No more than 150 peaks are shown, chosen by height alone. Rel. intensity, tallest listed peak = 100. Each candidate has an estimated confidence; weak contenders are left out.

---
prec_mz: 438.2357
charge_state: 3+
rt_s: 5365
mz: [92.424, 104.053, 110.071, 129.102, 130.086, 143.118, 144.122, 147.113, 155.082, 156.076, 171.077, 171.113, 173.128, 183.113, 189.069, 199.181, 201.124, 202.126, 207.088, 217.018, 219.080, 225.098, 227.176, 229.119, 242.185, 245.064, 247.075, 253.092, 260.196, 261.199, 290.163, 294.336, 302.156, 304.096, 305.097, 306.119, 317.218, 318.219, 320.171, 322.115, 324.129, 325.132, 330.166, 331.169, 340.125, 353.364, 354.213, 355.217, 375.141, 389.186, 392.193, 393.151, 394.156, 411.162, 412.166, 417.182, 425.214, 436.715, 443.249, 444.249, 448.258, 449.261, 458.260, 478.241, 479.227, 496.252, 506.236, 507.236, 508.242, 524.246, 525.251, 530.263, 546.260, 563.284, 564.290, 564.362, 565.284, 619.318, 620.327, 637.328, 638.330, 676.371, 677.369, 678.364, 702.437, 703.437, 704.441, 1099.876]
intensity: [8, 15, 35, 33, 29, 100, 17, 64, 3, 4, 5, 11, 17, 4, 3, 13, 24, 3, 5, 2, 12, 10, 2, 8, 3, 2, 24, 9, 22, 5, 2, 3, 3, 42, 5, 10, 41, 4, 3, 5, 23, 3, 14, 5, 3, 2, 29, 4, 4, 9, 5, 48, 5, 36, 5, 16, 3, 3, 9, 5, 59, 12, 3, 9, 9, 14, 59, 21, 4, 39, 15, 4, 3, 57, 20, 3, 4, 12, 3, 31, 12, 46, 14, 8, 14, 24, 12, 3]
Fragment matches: M immonium 104.05 | H immonium 110.07 | y1-18 129.10 | y1-17 130.09 | int. GI-28 143.12 | int. GI-28+i 144.12 | y1 147.11 | int. GI 171.11 | int. SI-28 173.13 | int. SI-18 183.11 | int. MG 189.07 | int. IL-28 199.18 | int. SI 201.12 | int. SI+i 202.13 | int. HS-18 207.09 | int. DM-28 219.08 | int. HS 225.10 | int. IL 227.18 | int. LD 229.12 | y2-18 242.19 | int. DM 247.08 | int. DH 253.09 | y2 260.20 | y2+i 261.20 | int. DMG 304.10 | int. DMG+i 305.10 | b3-18 306.12 | y3 317.22 | y3+i 318.22 | int. DHS-18 322.12 | b3 324.13 | b3+i 325.13 | int. DHS 340.13 | b4-18 393.15 | b4-18+i 394.16 | b4 411.16 | b4+i 412.17 | int. LDMG 417.18 | y4 448.26 | y4+i 449.26 | a5 496.25 | b5-18 506.24 | b5-18+i 507.24 | b5-18+2i 508.24 | b5 524.25 | b5+i 525.25 | y5-17 546.26 | y5 563.28 | y5+i 564.29 | b6-18 619.32 | b6 637.33 | b6+i 638.33 | y6 676.37 | y6+i 677.37
Best candidate: ADHSILLDMGIK
How sure: 99%
Chemical formula: C57H97N15O18S; Theoretical neutral mass: 1311.6857 Da; Mass error: -0.3 ppm; Matched intensity: 84%; Cleavages seen: 9 of 11; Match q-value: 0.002; Precursor neutral mass: 1311.685 Da

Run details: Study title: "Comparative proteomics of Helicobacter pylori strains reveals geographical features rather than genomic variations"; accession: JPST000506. The sample: organism: Helicobacter pylori. Proteolysis: trypsin.